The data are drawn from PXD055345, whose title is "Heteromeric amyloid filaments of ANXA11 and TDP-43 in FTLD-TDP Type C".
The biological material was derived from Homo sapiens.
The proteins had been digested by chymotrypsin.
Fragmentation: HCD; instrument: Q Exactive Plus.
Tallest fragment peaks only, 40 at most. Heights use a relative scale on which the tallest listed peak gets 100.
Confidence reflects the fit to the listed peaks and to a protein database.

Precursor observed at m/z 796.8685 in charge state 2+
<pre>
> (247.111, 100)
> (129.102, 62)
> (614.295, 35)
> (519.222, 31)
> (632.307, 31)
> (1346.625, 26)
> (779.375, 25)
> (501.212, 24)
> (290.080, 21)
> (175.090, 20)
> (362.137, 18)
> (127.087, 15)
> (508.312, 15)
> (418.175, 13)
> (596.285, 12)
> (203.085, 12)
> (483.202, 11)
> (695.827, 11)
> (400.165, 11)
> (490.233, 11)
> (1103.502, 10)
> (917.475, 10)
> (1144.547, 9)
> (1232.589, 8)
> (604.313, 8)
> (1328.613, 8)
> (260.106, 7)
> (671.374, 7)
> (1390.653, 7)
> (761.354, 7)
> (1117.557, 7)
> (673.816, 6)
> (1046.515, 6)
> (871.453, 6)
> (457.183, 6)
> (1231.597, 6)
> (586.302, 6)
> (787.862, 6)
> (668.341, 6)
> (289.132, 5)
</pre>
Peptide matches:
1. AMGTDAEGEKIKDPM [confident]
Mods: none
Formula: C65H109N17O25S2
Calculated mass: 1591.7222 Da
Precursor error: +0.2 ppm
Bonds covered: 10 of 14
Peptide ends: one end was not made by the enzyme
Stretches of unproven order: G8-I11, P14-M15
Matched peaks:
y2: 247.111
b13: 1346.625
a2: 175.090
y3: 362.137
b2: 203.085
y13^2: 695.827
y4: 490.233
b11: 1103.502
y8: 917.475
y11: 1232.589
b13-H2O: 1328.613
b3: 260.106
y13: 1390.653
y14^2: 761.354
y10: 1117.557
b13^2: 673.816
y9: 1046.515
b12: 1231.597
precursor-H2O^2: 787.862